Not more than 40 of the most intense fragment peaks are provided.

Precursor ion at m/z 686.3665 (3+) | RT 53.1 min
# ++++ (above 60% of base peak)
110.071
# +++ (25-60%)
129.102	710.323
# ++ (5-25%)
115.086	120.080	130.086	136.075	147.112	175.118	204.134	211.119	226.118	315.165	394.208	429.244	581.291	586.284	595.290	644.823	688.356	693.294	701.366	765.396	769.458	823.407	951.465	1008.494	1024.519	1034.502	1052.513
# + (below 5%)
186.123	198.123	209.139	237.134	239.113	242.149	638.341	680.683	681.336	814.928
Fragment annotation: 147.112 y1 +K, 204.134 y2 +G, 429.244 y4 +PQ, 769.458 y7 +IQV, 710.323 b5, 823.407 b6 +L, 951.465 b7 +Q, 1052.513 b8 +T, 595.290 b9²⁺ +H, 644.823 b10²⁺ +V, 701.366 b11²⁺ +I, 765.396 b12²⁺ +Q, 814.928 b13²⁺ +V, 129.102 y1-H2O, 130.086 y1-NH3, 186.123 y2-H2O, 315.165 y3-NH3, 211.119 b2-NH3, 693.294 b5-NH3, 1034.502 b8-H2O, 586.284 b9-H2O²⁺, 1024.519 a8, 198.123 int PQ-CO, 209.139 int HV-CO, 226.118 int PQ, 237.134 int HV, 239.113 int TH, 242.149 int LQ, 110.071 Imm-H, 120.080 Imm-F, 136.075 Imm-Y
Peptide call: RAYFD[Carbamidomethyl]LQTHVIQVPQGK
Est. probability: 0.35
Runners-up: [Carbamidomethyl]-RAYFDLQTHVIQVPQGK (0.30)
Observed mass: 2056.078 Da

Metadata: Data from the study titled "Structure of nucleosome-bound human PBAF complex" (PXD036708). organism=Homo sapiens. PBAF (expressed in Expi293F cells) mixed 1:1 with acetylated nucleosome plus ADP-BeF3, cross-linked with DSS, acetone precipitated, reduced, alkylated, trypsin digested, C18 desalted; EASY-nLC, Q Exactive DDA, pLink2 analysis. Sample conditions: strain: Expi293F; material: purified recombinant PBAF complex bound to acetylated nucleosome; treatment: DSS cross-linking with ADP-BeF3. Protein digestion was performed with trypsin. Instrument: Q Exactive, HCD.